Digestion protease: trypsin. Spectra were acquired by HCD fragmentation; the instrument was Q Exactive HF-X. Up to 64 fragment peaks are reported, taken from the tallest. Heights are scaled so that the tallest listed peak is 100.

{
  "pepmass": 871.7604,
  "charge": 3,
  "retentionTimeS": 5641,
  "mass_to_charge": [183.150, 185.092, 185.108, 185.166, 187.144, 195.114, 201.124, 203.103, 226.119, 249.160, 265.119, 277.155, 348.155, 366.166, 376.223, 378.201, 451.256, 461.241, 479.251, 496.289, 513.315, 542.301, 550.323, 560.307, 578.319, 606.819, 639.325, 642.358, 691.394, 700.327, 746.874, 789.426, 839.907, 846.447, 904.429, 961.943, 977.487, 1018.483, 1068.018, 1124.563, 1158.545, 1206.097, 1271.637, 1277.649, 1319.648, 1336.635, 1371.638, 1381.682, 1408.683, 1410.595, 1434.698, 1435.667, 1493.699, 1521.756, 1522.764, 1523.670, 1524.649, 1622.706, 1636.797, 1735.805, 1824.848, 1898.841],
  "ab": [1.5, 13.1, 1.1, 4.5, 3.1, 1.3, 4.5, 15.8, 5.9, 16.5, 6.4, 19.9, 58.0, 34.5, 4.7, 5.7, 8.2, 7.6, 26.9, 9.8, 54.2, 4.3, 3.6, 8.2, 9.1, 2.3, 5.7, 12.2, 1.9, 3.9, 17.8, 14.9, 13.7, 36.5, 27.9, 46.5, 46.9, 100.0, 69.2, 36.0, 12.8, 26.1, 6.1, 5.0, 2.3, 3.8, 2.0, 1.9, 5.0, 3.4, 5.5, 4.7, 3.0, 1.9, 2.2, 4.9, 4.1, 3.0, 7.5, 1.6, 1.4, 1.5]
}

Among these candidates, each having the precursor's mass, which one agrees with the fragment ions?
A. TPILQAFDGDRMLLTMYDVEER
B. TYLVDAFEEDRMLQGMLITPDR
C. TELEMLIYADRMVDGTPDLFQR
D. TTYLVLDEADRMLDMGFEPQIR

D fits best. How many b and y ions match? 1 for A, 2 for B, 1 for C and 24 for D.

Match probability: 99%
Fragment ions: y(17)^2+ (1018.483) | y(18)^2+ (1068.018) | b(3)-18 (348.155) | y(4) (513.315) | y(8) (977.487) | y(16)^2+ (961.943) | y(7) (846.447) | y(19)^2+ (1124.563) | b(3) (366.166) | y(15)^2+ (904.429) | b(4) (479.251) | y(20)^2+ (1206.097) | int YL (277.155) | y(12)^2+ (746.874) | int YL-28 (249.160) | b(2) (203.103) | y(6) (789.426) | y(14)^2+ (839.907) | b(2)-18 (185.092) | y(5) (642.358) | y(4)-17 (496.289) | b(5) (578.319) | b(5)-18 (560.307) | a(4) (451.256) | b(4)-18 (461.241) | b(14) (1636.797) | int TY (265.119) | int PQ (226.119) | int TYL (378.201) | b(11)^2+ (639.325) | b(12) (1408.683) | b(11) (1277.649) | int YLV (376.223) | y(11) (1336.635) | a(5) (550.323) | b(13) M+1 (1522.764) | b(13) (1521.756) | b(16) (1824.848)